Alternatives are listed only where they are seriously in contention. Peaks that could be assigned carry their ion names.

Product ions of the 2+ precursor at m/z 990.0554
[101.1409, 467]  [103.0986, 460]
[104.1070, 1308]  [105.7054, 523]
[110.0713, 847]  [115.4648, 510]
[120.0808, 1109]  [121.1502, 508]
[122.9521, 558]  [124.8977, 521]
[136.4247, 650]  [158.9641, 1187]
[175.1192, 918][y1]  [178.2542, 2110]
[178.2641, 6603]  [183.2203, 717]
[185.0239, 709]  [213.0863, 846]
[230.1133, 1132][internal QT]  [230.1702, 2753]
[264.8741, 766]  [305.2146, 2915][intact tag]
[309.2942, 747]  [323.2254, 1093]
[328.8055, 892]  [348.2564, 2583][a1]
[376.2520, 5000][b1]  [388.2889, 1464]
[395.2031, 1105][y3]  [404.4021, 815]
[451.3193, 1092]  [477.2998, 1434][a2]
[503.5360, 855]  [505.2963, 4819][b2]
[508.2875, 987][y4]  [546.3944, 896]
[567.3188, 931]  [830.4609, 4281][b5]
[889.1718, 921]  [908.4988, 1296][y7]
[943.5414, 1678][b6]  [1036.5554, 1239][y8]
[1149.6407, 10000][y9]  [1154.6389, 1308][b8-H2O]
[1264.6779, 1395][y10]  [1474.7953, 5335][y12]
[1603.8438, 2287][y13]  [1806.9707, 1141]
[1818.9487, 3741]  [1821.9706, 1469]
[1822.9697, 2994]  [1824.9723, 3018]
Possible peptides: {"[+304.2071]-AEPIDIQTWILGYR": "99%"}
Chemical formula: C86[13C]7H144N20[15N]2O25
Theoretical neutral mass: 1978.0849 Da
Mass error: +5.8 ppm
Share of listed intensity explained: 52%
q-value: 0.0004
Protein match: Acyl-CoA:lysophosphatidylglycerol acyltransferase 1 (Lpgat1, Q91YX5)
Position in protein: 262-275
Residues whose order the peaks leave open: P3-I4, T8-I10, G12-Y13

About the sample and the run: Organism of origin: Mus musculus. Sample details: material: heart. Enzymatic digestion was performed using trypsin. For these measurements the instrument was Orbitrap Fusion Lumos and fragmentation was done by HCD.